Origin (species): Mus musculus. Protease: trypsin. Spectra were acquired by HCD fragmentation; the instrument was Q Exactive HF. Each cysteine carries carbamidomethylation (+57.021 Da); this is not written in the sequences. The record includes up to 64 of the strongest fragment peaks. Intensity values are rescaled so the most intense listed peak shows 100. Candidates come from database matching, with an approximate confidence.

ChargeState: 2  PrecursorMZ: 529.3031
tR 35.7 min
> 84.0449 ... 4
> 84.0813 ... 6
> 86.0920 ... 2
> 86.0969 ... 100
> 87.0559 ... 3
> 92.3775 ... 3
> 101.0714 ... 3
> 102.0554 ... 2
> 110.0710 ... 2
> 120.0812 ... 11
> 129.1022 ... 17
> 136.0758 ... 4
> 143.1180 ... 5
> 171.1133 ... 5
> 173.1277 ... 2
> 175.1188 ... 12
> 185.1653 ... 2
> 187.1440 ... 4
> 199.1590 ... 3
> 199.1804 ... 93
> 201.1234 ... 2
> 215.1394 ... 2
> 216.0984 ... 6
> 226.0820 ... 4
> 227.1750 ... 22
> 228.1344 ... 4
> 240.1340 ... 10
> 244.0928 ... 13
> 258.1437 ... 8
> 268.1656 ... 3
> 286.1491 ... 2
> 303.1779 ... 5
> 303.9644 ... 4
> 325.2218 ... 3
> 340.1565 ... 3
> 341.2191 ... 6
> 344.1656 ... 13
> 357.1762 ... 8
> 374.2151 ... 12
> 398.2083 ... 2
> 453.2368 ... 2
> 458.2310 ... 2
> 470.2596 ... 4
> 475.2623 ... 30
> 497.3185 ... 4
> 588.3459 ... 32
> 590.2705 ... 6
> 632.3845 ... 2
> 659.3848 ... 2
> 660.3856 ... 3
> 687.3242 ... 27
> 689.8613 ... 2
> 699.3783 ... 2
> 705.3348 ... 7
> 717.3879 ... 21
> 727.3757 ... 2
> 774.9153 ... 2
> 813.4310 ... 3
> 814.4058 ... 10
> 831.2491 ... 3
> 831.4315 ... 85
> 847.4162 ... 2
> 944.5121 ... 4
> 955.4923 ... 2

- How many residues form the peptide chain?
  9 residues in total.

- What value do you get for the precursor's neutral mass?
  The value is 1056.592 Da, the product of (m/z − 1.00728) and 2.

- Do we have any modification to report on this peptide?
  No, there is none to report.

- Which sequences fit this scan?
  LINELTAQR [confident]

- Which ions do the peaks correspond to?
  175.12 is y1 | 303.18 is y2 | 374.22 is y3 | 475.26 is y4 | 588.35 is y5 | 717.39 is y6 | 831.43 is y7 | 944.51 is y8 | 227.18 is b2 | 341.22 is b3 | 470.26 is b4 | 286.15 is y2-NH3 | 458.23 is y4-NH3 | 699.38 is y6-H2O | 814.41 is y7-NH3 | 453.24 is b4-NH3 | 199.18 is a2 | 187.14 is int(LT-CO) | 215.14 is int(LT) | 216.10 is int(NE-CO) | 226.08 is int(NE-H2O) | 228.13 is int(IN) | 244.09 is int(NE) | 357.18 is int(INE) | 84.04 is Imm-E-H2O | 86.10 is Imm-L/I | 87.06 is Imm-N | 101.07 is Imm-Q | 102.06 is Imm-E

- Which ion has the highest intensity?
  The peak at m/z 86.0969 belongs to Imm-L/I, i.e. the immonium ion of leucine or isoleucine.

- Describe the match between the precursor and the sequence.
  Error -1.0 ppm vs. calculated m/z 529.3037.

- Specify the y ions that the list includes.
  y1, y2, y3, y4, y5, y6, y7 and y8.